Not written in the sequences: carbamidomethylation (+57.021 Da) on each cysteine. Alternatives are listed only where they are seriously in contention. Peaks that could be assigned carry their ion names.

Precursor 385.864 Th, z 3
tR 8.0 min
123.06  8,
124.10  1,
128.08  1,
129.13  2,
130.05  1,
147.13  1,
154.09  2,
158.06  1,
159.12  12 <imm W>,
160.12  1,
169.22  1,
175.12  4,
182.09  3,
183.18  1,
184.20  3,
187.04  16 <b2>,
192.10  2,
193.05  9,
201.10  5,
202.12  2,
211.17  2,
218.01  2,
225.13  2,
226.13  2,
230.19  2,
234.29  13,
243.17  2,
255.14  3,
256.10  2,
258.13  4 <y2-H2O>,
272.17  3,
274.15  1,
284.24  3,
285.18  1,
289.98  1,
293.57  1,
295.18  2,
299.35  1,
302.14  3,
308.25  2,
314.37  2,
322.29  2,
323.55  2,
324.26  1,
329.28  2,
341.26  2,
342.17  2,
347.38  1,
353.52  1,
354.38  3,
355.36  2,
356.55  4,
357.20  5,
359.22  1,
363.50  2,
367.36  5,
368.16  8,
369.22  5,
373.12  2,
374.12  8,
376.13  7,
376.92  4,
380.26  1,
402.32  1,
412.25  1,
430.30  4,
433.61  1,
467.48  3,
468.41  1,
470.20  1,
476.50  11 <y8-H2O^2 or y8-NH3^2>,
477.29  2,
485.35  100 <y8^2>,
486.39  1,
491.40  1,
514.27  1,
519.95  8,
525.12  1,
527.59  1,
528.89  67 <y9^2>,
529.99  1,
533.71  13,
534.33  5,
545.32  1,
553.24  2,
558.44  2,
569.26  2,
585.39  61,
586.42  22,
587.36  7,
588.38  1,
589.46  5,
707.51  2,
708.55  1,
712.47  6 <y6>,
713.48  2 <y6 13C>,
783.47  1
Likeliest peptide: VSWAPHTTEK
Conf.: firm, 99%
Modifications: none | Formula: C52H78N14O16 | Matched intensity: 40% | Bond coverage: 3 of 9 | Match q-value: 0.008 | Protein: Uncharacterized protein (Tb10.61.3155, Q388M2) | Location: 46-55 | Organism: Trypanosoma brucei | Observed mass: 1154.570 Da | Stretches of unproven order: W3-A4, P5-K10

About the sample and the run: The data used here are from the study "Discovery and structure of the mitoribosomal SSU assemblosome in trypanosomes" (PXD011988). Sampled organism(s): Trypanosoma brucei brucei TREU927. Recorded for this sample: strain: TREU927; material: affinity-purified mitoribosomal small subunit assembly intermediate. The protease used was trypsin. Recorded on LTQ Orbitrap Elite. Fragments were measured at unit resolution, so match them within 0.5 m/z.